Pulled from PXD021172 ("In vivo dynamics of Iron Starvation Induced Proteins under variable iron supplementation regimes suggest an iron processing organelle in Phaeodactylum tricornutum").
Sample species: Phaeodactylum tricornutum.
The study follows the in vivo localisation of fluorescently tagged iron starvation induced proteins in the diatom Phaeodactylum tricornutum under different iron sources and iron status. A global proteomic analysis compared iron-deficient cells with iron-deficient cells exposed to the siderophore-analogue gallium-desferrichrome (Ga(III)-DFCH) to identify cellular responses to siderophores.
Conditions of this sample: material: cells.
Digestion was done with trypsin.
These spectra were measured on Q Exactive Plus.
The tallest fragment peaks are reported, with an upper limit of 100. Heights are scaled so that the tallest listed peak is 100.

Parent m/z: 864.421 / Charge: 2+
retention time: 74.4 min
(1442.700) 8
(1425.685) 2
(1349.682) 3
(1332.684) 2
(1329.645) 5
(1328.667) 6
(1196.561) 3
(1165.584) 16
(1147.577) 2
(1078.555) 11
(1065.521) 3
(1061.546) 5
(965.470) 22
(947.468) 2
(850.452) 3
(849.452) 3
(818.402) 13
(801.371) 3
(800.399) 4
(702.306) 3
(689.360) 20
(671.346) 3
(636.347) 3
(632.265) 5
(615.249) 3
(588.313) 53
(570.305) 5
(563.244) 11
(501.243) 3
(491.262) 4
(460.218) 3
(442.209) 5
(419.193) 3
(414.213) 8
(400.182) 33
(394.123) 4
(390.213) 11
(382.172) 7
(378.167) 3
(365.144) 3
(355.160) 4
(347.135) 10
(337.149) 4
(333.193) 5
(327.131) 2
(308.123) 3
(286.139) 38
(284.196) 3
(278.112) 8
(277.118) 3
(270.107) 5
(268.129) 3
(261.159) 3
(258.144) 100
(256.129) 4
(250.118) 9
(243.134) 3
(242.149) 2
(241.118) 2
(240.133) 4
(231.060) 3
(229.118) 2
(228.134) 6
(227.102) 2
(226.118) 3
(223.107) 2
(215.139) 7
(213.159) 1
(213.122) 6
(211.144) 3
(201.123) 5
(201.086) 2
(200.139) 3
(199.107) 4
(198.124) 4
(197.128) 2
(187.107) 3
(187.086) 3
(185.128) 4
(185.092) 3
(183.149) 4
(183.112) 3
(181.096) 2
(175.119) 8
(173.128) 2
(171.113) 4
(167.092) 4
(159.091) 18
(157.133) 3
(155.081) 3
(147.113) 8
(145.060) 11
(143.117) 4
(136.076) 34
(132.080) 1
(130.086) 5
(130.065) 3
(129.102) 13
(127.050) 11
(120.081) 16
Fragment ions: [(147.113, "y1"), (333.193, "y2"), (390.213, "y3"), (491.262, "y4"), (588.313, "y5"), (689.360, "y6"), (818.402, "y7"), (965.470, "y8"), (1078.555, "y9"), (1165.584, "y10"), (1442.700, "y12"), (286.139, "b2"), (400.182, "b3"), (563.244, "b4"), (129.102, "y1-H2O"), (130.086, "y1-NH3"), (570.305, "y5-H2O"), (671.346, "y6-H2O"), (800.399, "y7-H2O"), (801.371, "y7-NH3"), (947.468, "y8-H2O"), (1147.577, "y10-H2O"), (268.129, "b2-H2O"), (382.172, "b3-H2O"), (632.265, "b5-H2O"), (145.060, "a1"), (258.144, "a2"), (171.113, "int(TP-CO)"), (173.128, "int(SL-CO)"), (181.096, "int(TP-H2O)"), (183.112, "int(SL-H2O)"), (199.107, "int(TP)"), (200.139, "int(LN-CO)"), (201.123, "int(SL)"), (228.134, "int(LN)"), (250.118, "int(NY-CO)"), (256.129, "int(PTG)"), (261.159, "int(LF)"), (277.118, "int(FE)"), (278.112, "int(NY)"), (347.135, "int(NYS-H2O)"), (365.144, "int(NYS)"), (378.167, "int(FET)"), (442.209, "int(PTGW)"), (120.081, "Imm-F"), (136.076, "Imm-Y"), (159.091, "Imm-W")]
Top hit: D[+57.0215]LNYSLFETPTGWK (prob. 35%); [+57.0215]-DLNYSLFETPTGWK (prob. 35%)
Localization is not certain.